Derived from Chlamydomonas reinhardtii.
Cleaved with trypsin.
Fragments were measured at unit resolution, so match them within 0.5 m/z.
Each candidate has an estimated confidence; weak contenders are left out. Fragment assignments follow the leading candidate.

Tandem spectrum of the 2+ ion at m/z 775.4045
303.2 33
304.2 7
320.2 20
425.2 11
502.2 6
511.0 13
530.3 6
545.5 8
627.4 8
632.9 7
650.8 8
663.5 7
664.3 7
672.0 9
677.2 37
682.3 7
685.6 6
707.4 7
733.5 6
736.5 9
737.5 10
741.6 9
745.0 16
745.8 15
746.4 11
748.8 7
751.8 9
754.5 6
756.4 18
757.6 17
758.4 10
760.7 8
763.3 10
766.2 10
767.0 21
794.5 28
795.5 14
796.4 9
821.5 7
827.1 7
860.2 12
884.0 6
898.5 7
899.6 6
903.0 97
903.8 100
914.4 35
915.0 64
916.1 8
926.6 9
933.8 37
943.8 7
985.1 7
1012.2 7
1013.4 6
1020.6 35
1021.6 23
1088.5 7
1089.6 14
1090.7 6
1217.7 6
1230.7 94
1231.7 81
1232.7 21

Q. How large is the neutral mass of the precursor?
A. 1548.794 Da [(m/z − 1.00728) × 2].

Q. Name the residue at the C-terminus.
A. R (arginine).

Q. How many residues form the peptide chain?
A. 14 residues.

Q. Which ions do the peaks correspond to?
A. 1230.7 y12; 1231.7 y12 isotope; 1020.6 y10; 303.2 b2-NH3; 794.5 y8; 1021.6 y10 isotope; 320.2 b2; 756.4 b6; 795.5 y8 isotope; 1089.6 b9; 511.0 y10^2+; 926.6 b8; 627.4 b5; 898.5 a8; 530.3 b4; 1217.7 b11; 1090.7 b9 isotope

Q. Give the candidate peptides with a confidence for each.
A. YRPLPEAVYGAASR - 99%